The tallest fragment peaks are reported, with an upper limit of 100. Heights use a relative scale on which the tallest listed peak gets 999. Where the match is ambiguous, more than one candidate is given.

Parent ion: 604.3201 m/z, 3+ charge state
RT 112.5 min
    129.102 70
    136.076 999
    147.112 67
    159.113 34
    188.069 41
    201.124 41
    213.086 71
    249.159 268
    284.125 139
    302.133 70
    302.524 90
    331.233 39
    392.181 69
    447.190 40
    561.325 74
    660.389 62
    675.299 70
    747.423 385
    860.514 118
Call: YIDLPDAYLSVTEAIK
Match confidence: 45%
Lower-ranked matches: YIDLPDAYLSVTEALK (prob. 45%)
The I/L forms fit the peaks equally well.
Peak identities (top candidate):
129.102: y1-H2O
136.076: Imm-Y
147.112: y1
201.124: internal LS
213.086: internal PD
249.159: a2
284.125: internal PDA
302.133: internal TEA
331.233: y3
392.181: b3
561.325: y5
660.389: y6
747.423: y7
860.514: y8

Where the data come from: Derived from Microbacterium sp. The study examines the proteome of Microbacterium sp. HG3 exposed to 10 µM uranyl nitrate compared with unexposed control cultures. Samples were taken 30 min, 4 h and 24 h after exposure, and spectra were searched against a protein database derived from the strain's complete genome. Proteins were proteolysed with trypsin. Which instrument? Q Exactive HF.